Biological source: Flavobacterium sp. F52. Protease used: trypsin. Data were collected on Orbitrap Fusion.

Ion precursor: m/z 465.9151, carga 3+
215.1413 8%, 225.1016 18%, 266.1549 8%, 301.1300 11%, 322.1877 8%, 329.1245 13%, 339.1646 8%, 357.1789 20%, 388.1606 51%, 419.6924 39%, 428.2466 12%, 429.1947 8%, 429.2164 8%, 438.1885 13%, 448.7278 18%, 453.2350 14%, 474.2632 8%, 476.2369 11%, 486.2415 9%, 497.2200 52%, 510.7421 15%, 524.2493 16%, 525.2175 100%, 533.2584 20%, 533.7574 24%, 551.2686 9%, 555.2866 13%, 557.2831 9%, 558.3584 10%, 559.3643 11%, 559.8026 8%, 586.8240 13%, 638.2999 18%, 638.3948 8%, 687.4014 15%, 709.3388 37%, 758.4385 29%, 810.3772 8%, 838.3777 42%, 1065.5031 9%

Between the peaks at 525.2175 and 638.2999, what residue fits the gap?
With a residue mass of 113.0841, leucine or isoleucine (L/I) matches the gap of 113.0824.

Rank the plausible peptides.
SHYHLAEINIAK (prob. 99%)

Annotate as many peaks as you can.
558.3584,y5
687.4014,y6
758.4385,y7
225.1016,b2
388.1606,b3
525.2175,b4
638.2999,b5
709.3388,b6
838.3777,b7
419.6924,b7^2+
476.2369,b8^2+
1065.5031,b9
533.2584,b9^2+
428.2466,y4-NH3
524.2493,b9-H2O^2+
497.2200,a4
301.1300,int(HY)
322.1877,int(HLA)
438.1885,int(HYH)
551.2686,int(HYHL)
533.7574,b9^2+ iso1

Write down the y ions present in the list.
y5, y6 and y7.

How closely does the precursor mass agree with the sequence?
Using the theoretical m/z of 465.9175, one obtains an error of -5.1 ppm.

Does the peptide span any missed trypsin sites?
No site was missed.

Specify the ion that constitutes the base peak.
Assignment for m/z 525.2175: b4, i.e. the first 4 residues (SHYH), charge 1+.